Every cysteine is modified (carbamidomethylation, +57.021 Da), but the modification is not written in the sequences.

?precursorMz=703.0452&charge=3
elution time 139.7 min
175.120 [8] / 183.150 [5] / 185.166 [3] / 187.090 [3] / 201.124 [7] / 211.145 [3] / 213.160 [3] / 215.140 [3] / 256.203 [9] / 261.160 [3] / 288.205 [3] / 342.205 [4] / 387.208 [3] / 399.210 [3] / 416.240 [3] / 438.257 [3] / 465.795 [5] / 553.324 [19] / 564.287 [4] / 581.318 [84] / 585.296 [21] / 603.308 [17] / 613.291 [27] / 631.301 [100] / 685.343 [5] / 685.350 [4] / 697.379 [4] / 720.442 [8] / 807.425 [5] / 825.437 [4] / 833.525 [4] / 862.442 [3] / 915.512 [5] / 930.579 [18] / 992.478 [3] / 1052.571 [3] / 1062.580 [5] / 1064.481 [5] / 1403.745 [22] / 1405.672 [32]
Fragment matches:
175.120  y_1 +R
288.205  y_2 +I
720.442  y_6
833.525  y_7 +L
930.579  y_8 +P
465.795  y_8^2
213.160  b_2 +VI
1064.481  b_9
185.166  a_2
697.379  parent-NH3^3
Candidate: VIVGEQYCDIPLGLYVIR
Estimated probability: 90%
Formula: C97H155N23O27S
Calculated monoisotopic mass: 2106.1183 Da
Precursor error: -2.2 ppm
Intensity explained: 13%
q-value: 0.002
Precursor neutral mass: 2106.114 Da
Residues whose order the peaks leave open: V1-I2, V3-D9, G13-V16

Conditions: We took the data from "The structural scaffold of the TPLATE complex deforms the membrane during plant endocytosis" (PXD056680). The material is from Arabidopsis thaliana. The protease used was trypsin. Fragmentation mode: HCD.